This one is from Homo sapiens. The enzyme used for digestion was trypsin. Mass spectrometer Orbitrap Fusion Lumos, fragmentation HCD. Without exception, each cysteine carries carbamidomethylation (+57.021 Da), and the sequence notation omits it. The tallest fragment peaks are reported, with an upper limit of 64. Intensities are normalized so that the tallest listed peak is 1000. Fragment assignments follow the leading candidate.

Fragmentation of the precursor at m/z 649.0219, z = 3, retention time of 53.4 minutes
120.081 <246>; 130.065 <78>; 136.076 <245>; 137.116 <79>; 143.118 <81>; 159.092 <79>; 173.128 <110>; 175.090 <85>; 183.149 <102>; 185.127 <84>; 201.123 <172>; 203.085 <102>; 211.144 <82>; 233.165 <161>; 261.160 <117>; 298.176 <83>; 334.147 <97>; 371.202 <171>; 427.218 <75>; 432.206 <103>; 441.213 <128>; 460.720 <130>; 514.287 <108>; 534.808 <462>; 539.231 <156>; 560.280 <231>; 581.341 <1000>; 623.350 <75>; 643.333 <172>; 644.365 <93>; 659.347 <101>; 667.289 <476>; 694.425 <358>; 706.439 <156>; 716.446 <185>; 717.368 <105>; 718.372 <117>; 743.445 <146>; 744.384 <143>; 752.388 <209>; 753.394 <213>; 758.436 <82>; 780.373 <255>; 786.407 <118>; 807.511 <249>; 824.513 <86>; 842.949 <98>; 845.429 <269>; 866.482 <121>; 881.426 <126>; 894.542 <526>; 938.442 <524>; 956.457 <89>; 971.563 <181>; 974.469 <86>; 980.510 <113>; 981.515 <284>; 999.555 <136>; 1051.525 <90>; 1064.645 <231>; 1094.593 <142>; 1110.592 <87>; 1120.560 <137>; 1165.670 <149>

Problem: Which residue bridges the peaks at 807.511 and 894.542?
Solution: The step is 87.031; serine (S) has residue mass 87.032 and matches it.

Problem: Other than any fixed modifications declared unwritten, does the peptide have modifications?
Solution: Yes, report a heavy SILAC label on R2 and a heavy SILAC label on K17.

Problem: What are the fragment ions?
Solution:
371.202	y3+ +SEK[Label:13C(6)15N(2)]
581.341	y5+ +PL
694.425	y6+ +L
807.511	y7+ +L
894.542	y8+ +S
1064.645	y10+ +GL
539.231	b4+
667.289	b5+ +Q
334.147	b5++
780.373	b6+ +L
881.426	b7+ +T
441.213	b7++
938.442	b8+ +G
1051.525	b9+ +L
137.116	y1-H2O+
432.206	b7-H2O++
460.720	b8-H2O++
173.128	int. LS-CO
183.149	int. LP-CO
201.123	int. LS
211.144	int. LP
298.176	int. PLS
427.218	int. PLSE

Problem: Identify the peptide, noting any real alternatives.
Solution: CR[Label:13C(6)15N(4)]PDQLTGLSLLPLSEK[Label:13C(6)15N(2)] [high, 99%]

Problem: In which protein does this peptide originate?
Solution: Plectin (PLEC, Q15149), residues 3336 to 3352.

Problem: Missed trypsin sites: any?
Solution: No site was missed.